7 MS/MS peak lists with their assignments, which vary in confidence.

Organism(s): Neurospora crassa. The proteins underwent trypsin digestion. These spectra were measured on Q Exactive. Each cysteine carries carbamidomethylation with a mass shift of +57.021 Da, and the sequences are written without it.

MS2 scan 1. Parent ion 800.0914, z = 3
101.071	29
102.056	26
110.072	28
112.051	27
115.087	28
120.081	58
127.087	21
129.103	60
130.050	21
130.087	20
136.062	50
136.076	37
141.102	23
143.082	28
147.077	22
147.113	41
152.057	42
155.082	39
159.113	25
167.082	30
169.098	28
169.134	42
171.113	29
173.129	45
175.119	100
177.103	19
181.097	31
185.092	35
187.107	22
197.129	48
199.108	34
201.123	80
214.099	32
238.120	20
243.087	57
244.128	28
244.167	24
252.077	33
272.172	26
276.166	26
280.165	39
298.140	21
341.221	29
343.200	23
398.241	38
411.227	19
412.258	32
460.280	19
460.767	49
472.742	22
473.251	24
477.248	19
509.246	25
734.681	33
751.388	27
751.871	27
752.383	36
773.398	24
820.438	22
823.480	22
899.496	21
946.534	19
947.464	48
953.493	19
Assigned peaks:
- 147.113: y1 +K
- 244.167: y2 +P
- 398.241: y4 +PG
- 823.480: y8
- 460.767: y9++ +P
- 197.129: b2 +VP
- 946.534: b10
- 129.103: y1-H2O
- 130.087: y1-NH3
- 169.134: a2
- 101.071: imm(Q)
Top candidate: VPLPTPNGAVPVT[Phospho]PGPPVQTPGPK as its M+1 isotope (confidence 0.55); or VPLPTPNGAVPVTPGPPVQT[Phospho]PGPK as its M+1 isotope (confidence 0.05)

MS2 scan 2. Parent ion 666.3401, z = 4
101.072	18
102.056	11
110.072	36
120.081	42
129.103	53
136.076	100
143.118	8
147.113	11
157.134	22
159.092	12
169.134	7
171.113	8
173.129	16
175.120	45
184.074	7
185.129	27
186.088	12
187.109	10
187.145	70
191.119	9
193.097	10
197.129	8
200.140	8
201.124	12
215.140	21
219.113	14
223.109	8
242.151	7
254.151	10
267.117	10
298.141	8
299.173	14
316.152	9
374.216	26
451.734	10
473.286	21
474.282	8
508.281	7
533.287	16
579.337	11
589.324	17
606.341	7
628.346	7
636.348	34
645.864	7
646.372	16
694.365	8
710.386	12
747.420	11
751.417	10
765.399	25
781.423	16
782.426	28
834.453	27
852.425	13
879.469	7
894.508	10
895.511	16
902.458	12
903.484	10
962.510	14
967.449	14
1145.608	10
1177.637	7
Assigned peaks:
- 175.120: y1 +R
- 374.216: y3 +AQ
- 473.286: y4 +V
- 636.348: y5 +Y
- 765.399: y6 +E
- 852.425: y7 +S
- 967.449: y8 +D
- 879.469: b8
- 1177.637: b11 +IGQ
- 589.324: b11++
- 645.864: b12++ +L
- 298.141: SVE-H2O internal
- 299.173: IGQ internal
- 316.152: SVE internal
- 101.072: imm(Q)
- 102.056: imm(E)
- 110.072: imm(H)
- 136.076: imm(Y)
Top candidate: IKGHQSVEIGQLLGYADSEYVAQR as its M+1 isotope (confidence 0.90)
PTMs: none
Molecular formula: C117H185N33O38
Calculated mass: 2660.3558 Da
Cleavages seen: 10 of 23
Order not fixed by the main ion series: I1-E8, I9-Q11, L13-A16, A22-Q23

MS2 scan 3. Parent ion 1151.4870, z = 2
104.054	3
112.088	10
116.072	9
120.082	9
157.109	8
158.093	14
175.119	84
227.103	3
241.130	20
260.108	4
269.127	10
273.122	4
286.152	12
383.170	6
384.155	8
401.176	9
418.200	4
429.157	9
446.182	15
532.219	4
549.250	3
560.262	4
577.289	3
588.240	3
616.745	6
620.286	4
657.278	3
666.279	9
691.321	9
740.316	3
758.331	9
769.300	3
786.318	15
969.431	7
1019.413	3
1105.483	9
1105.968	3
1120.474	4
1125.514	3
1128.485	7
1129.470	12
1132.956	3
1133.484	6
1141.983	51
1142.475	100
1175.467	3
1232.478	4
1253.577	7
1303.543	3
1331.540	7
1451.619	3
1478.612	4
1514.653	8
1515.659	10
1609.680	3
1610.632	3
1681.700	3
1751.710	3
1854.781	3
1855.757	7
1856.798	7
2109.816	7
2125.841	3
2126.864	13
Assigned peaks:
- 175.119: y1 +R
- 418.200: y3 +QD
- 549.250: y4 +M
- 620.286: y5 +A
- 691.321: y6 +A
- 969.431: y8 +FM
- 1125.514: y10 +GV
- 1253.577: y12 +GA
- 1514.653: y14 +TC
- 1854.781: y17 +PNE
- 286.152: b2 +RE
- 446.182: b3 +C
- 657.278: b5 +PN
- 786.318: b6 +E
- 1175.467: b10
- 588.240: b10++
- 1232.478: b11 +G
- 616.745: b11++
- 1331.540: b12 +V
- 666.279: b12++
- 1478.612: b13 +F
- 1609.680: b14 +M
- 1751.710: b16 +AA
- 2125.841: b19 +MQD
- 157.109: y1-H2O
- 158.093: y1-NH3
- 273.122: y2-NH3
- 401.176: y3-NH3
- 532.219: y4-NH3
- 2126.864: y19-NH3
- 269.127: b2-NH3
- 429.157: b3-NH3
- 769.300: b6-NH3
- 758.331: a6
- 1141.983: p-NH3++
- 260.108: MQ internal
- 104.054: imm(M)
- 112.088: imm(R-NH3)
- 120.082: imm(F)
- 1142.475: p-NH3++ iso1
- 1515.659: y14 iso1
Top candidate: RECPNETCGAGVFMAAMQDR as its M+2 isotope (confidence 0.99)
PTMs: only the fixed ones
Molecular formula: C91H146N30O32S4
Calculated mass: 2298.9602 Da
Cleavages seen: 14 of 19
Order not fixed by the main ion series: R1-E2, P4-N5, T7-C8, G9-A10, Q18-D19

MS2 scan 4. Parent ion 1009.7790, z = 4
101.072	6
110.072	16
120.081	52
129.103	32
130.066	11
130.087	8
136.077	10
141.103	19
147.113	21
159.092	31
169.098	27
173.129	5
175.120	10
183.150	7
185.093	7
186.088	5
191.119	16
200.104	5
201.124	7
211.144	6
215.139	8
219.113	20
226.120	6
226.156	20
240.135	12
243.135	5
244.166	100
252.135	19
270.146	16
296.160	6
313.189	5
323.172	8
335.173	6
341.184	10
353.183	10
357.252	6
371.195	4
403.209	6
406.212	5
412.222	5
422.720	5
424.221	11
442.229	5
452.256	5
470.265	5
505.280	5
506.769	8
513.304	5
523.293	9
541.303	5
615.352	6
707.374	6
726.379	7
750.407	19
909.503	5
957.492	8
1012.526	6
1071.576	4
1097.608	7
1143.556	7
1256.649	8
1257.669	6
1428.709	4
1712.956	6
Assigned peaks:
- 147.113: y1 +K
- 244.166: y2 +P
- 357.252: y3 +I
- 1097.608: y10
- 412.222: y11+++ +H
- 750.407: y14++ +PPA
- 1071.576: y30+++
- 169.098: b2 +AP
- 240.135: b3 +A
- 341.184: b4 +T
- 442.229: b5 +T
- 541.303: b6 +V
- 726.379: b8 +GQ
- 1012.526: b30+++
- 129.103: y1-H2O
- 130.087: y1-NH3
- 226.156: y2-H2O
- 323.172: b4-H2O
- 424.221: b5-H2O
- 523.293: b6-H2O
- 141.103: a2
- 313.189: a4
- 513.304: a6
- 173.129: TV-CO internal
- 183.150: PL-CO internal
- 185.093: PS internal
- 186.088: GQ internal
- 201.124: TV internal
- 211.144: PL internal
- 226.120: QP internal
- 252.135: PAT-H2O internal
- 270.146: PAT internal
- 371.195: PATT internal
- 403.209: PPAH internal
- 470.265: PATTV internal
- 101.072: imm(Q)
- 110.072: imm(H)
- 159.092: imm(W)
Top candidate: APATTVGQPSLNPLSRPVPIDGSVT[Phospho]PPAHPTADGLWIPK as its M+1 isotope (confidence 0.35); or APATTVGQPS[Phospho]LNPLSRPVPIDGSVTPPAHPTADGLWIPK as its M+1 isotope (confidence 0.20); or APATTVGQPSLNPLSRPVPIDGS[Phospho]VTPPAHPTADGLWIPK as its M+1 isotope (confidence 0.15); or APATTVGQPSLNPLS[Phospho]RPVPIDGSVTPPAHPTADGLWIPK as its M+1 isotope (confidence 0.15)

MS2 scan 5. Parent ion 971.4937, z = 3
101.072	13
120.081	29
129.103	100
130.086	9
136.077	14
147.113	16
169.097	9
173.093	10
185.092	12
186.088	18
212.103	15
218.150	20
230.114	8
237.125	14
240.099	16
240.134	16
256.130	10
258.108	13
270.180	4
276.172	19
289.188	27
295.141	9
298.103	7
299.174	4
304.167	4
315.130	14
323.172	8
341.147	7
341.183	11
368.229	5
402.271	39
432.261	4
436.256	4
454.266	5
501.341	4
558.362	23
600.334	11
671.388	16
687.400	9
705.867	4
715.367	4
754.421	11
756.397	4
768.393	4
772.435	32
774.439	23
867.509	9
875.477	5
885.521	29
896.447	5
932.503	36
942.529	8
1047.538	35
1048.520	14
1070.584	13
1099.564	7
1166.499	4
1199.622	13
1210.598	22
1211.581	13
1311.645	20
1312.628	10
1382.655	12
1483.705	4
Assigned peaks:
- 147.113: y1 +K
- 218.150: y2 +A
- 289.188: y3 +A
- 402.271: y4 +L
- 501.341: y5 +V
- 558.362: y6 +G
- 687.400: y7 +E
- 774.439: y8 +S
- 875.477: y9 +T
- 932.503: y10 +G
- 1047.538: y11 +D
- 1210.598: y12 +Y
- 1311.645: y13 +T
- 1483.705: y15 +TA
- 304.167: b3 +VGF
- 432.261: b4 +K
- 671.388: b7 +PAA
- 772.435: b8 +T
- 885.521: b9 +I
- 942.529: b10 +G
- 1070.584: b11 +Q
- 600.334: b12++ +E
- 130.086: y1-NH3
- 754.421: b8-H2O
- 867.509: b9-H2O
- 705.867: b14-H2O++
- 756.397: b15-H2O++
- 129.103: a2
- 276.172: a3
- 169.097: PA internal
- 173.093: AT internal
- 186.088: GQ internal
- 212.103: QT-H2O internal
- 230.114: QT internal
- 240.099: QE-H2O internal
- 240.134: PAA internal
- 258.108: QE internal
- 270.180: GVL internal
- 299.174: IGQ internal
- 315.130: GQE internal
- 341.183: PAAT internal
- 368.229: KPAA internal
- 454.266: PAATI internal
- 101.072: imm(Q)
- 120.081: imm(F)
- 136.077: imm(Y)
Top candidate: VGFKPAATIGQEQTTATYDGTSEGVLAAK as its M+1 isotope (confidence 0.85); or VGFKPAATIGQEQ[Deamidated]TTATYDGTSEGVLAAK (confidence 0.15)
PTMs: none
Molecular formula: C127H203N33O45
Calculated mass: 2910.4611 Da
Cleavages seen: 22 of 28
Order not fixed by the main ion series: V1-F3, P5-A7, Q13-T14, T15-A16

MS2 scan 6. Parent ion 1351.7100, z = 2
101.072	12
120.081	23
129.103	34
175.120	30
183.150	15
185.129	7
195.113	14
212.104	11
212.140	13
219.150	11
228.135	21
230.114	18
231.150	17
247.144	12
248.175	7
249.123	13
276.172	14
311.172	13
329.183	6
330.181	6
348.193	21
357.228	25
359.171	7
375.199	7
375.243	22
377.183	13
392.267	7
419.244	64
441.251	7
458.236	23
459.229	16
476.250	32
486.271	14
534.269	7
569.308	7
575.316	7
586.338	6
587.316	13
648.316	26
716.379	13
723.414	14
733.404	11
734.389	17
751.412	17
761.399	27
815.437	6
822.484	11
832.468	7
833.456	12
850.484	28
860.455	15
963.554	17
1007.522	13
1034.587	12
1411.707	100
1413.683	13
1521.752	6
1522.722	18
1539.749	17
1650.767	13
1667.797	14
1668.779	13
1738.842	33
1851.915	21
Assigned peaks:
- 175.120: y1 +R
- 419.244: y3 +ML
- 534.269: y4 +D
- 648.316: y5 +N
- 761.399: y6 +L
- 860.455: y7 +V
- 1007.522: y8 +F
- 1411.707: y12
- 1539.749: y13 +Q
- 1667.797: y14 +Q
- 1738.842: y15 +A
- 1851.915: y16 +L
- 276.172: b2 +KF
- 375.243: b3 +V
- 751.412: b6 +QTF
- 850.484: b7 +V
- 963.554: b8 +L
- 1034.587: b9 +A
- 1521.752: y13-H2O
- 1522.722: y13-NH3
- 1650.767: y14-NH3
- 357.228: b3-H2O
- 486.271: b4-NH3
- 586.338: b5-H2O
- 587.316: b5-NH3
- 733.404: b6-H2O
- 734.389: b6-NH3
- 832.468: b7-H2O
- 833.456: b7-NH3
- 248.175: a2
- 723.414: a6
- 822.484: a7
- 185.129: LA internal
- 212.104: QT-H2O internal
- 219.150: FV-CO internal
- 228.135: VQ internal
- 230.114: QT internal
- 247.144: FV internal
- 249.123: TF internal
- 311.172: VQT-H2O internal
- 329.183: VQT internal
- 330.181: TFV-H2O internal
- 348.193: TFV internal
- 359.171: QTF-H2O internal
- 375.199: FVQ internal
- 377.183: QTF internal
- 476.250: FVQT internal
- 101.072: imm(Q)
- 120.081: imm(F)
Top candidate: KFVQTFVLAQQPSGYFVLNDMLR as its M+1 isotope (confidence 0.99)
PTMs: none
Molecular formula: C126H193N31O33S
Calculated mass: 2700.4098 Da
Cleavages seen: 15 of 22
Order not fixed by the main ion series: K1-F2, Q4-F6, P12-Y15, M21-L22

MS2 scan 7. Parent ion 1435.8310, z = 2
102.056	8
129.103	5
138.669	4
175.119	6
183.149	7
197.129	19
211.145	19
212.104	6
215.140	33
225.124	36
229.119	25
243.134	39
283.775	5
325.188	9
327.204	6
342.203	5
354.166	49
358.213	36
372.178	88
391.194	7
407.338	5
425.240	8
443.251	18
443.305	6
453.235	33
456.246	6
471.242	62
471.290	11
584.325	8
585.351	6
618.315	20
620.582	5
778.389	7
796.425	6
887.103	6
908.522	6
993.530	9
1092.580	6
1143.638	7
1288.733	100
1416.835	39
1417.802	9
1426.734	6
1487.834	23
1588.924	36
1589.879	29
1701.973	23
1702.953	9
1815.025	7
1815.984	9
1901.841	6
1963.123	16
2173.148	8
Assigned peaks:
- 175.119: y1 +R
- 391.194: y3 +SE
- 618.315: y5 +NL
- 993.530: y8 +YLV
- 1288.733: y11 +PVV
- 1416.835: y12 +K
- 1487.834: y13 +A
- 1588.924: y14 +T
- 1701.973: y15 +L
- 243.134: b2 +EI
- 372.178: b3 +E
- 471.242: b4 +V
- 584.325: b5 +I
- 908.522: b8 +NPL
- 225.124: b2-H2O
- 354.166: b3-H2O
- 453.235: b4-H2O
- 778.389: b7-NH3
- 102.056: a1
- 215.140: a2
- 443.251: a4
- 183.149: PL-CO internal
- 197.129: PV internal
- 211.145: PL internal
- 212.104: NP internal
- 229.119: EV internal
- 325.188: INP internal
- 327.204: VIN internal
- 342.203: IEV internal
- 358.213: PLF internal
- 456.246: EVIN internal
Top candidate: EIEVINPLFLLTAKPVVYLVNLSER as its M+1 isotope (confidence 0.98)
PTMs: none
Molecular formula: C135H221N31O37
Calculated mass: 2868.6365 Da
Cleavages seen: 14 of 24
Order not fixed by the main ion series: E1-I2, N6-L8, F9-L10, P15-V17, Y18-V20, N21-L22, S23-E24